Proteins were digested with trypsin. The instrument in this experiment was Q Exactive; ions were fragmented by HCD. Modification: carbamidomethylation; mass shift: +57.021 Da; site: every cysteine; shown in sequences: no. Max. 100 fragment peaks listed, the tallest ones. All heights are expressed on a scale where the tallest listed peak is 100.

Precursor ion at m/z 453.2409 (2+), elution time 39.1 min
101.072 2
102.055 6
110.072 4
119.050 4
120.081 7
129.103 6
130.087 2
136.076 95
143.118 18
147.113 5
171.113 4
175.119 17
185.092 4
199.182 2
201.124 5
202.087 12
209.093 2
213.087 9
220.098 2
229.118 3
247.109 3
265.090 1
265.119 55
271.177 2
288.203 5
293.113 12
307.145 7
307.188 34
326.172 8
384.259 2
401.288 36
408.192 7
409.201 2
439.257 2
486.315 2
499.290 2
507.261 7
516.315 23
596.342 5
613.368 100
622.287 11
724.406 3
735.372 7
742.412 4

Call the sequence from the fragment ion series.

For the precursor at m/z 453.2409 in charge state 2+, the neutral mass is 904.467 Da.

From the C-terminus, the y series, with water plus one proton (19.018) as its origin:
y1 175.119: +156.101 = R
y2 288.203: +113.084 = L/I
y3 401.288: +113.085 = L/I
y4 516.315: +115.027 = D
y5 613.368: +97.053 = P
y6 742.412: +129.044 = E
Intact peptide (MH+) less the final y ion: 163.06 = Y

With a calculated mass of 904.465 Da, YEPDLLR is the matched peptide. Telling L from I takes more than these masses.

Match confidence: near certain
Peak identities: 102.06 -> imm E; 136.08 -> imm Y; 175.12 -> y1; 185.09 -> internal PD-CO; 201.12 -> internal DL-CO; 213.09 -> internal PD; 229.12 -> internal DL; 265.12 -> a2; 271.18 -> y2-NH3; 288.20 -> y2; 293.11 -> b2; 307.19 -> y5++; 326.17 -> internal PDL; 384.26 -> y3-NH3; 401.29 -> y3; 439.26 -> internal PDLL; 499.29 -> y4-NH3; 516.32 -> y4; 596.34 -> y5-NH3; 613.37 -> y5; 724.41 -> y6-H2O; 742.41 -> y6